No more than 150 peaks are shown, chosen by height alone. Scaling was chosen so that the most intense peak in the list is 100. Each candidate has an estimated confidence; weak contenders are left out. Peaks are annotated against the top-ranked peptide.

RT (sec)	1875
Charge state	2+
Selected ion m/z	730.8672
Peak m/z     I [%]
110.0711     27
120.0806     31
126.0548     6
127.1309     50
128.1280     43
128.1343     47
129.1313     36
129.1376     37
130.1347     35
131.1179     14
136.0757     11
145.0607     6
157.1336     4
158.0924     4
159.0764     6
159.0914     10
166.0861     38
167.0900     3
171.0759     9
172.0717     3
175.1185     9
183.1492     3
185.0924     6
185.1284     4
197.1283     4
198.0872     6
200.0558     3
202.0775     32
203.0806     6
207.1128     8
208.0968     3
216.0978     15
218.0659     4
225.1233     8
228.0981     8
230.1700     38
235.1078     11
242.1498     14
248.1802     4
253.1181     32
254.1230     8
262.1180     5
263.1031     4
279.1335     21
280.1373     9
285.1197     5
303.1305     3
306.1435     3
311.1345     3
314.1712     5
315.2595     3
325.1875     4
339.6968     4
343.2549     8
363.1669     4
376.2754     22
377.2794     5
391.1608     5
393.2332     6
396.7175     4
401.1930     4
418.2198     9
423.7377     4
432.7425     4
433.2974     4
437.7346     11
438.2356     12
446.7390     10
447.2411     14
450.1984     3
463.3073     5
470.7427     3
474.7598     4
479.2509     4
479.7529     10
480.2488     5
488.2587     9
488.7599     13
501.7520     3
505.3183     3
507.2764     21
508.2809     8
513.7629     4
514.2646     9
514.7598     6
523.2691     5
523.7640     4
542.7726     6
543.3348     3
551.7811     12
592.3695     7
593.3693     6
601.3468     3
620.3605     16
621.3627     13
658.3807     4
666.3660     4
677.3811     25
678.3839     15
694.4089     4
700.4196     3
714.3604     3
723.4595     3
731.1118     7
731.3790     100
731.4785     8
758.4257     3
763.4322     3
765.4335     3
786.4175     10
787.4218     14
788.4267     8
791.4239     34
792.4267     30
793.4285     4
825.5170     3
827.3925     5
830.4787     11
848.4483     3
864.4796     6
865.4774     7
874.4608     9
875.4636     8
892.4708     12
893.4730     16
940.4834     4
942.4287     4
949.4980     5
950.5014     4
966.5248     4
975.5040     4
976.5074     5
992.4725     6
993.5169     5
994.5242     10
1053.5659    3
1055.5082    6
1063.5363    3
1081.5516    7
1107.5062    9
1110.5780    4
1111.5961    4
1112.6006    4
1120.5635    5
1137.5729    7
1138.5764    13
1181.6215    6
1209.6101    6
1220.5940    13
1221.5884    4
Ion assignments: y1 +F = 166.0861, y2 +S = 253.1181, b1 +(+229.16)-Y = 393.2332, b2 +N = 507.2764, b3 +L = 620.3605, b4 +G = 677.3811, b5 +N = 791.4239, b6 +T = 892.4708, b7 +T = 993.5169, b9 +SG = 1137.5729, y2-18 = 235.1078, y3-18 = 306.1435, y4-18 = 363.1669, y5-18 = 450.1984, b6-18 = 874.4608, b7-18 = 975.5040, a3 = 592.3695, a5 = 763.4322, a6 = 864.4796, internal-SGA-18 = 198.0872, internal-SGA = 216.0978, internal-SGAS = 303.1305, imm(F) = 120.0806, imm(Y) = 136.0757, intact tag = 230.1700, tag reporter = 127.1309, tag reporter = 128.1280, tag reporter = 128.1343, tag reporter = 129.1313, tag reporter = 129.1376, tag reporter = 130.1347, y1 iso1 = 167.0900, y2 iso1 = 254.1230, b2 iso1 = 508.2809, b3 iso1 = 621.3627, b4 iso1 = 678.3839, b5 iso1 = 792.4267, b5 iso2 = 793.4285, b6-18 iso1 = 875.4636, b7-18 iso1 = 976.5074
Sequence: (+229.16)-YNLGNTTSGASF (99%)
Calculated monoisotopic mass: 1459.7146 Da; Error: +3.6 ppm; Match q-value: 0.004; From protein: T9SS type A sorting domain-containing protein (EU348_02115, A0A411DI31); Measured neutral mass: 1459.720 Da

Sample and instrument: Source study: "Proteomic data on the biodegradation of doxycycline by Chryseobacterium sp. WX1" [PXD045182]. The analysed material came from Chryseobacterium sp. P567. The sample: strain: WX1; material: cells; time: 24 h; medium: doxycycline degradation medium. The enzyme used for digestion was trypsin. Acquisition details: instrument Orbitrap Exploris 480, fragmentation HCD.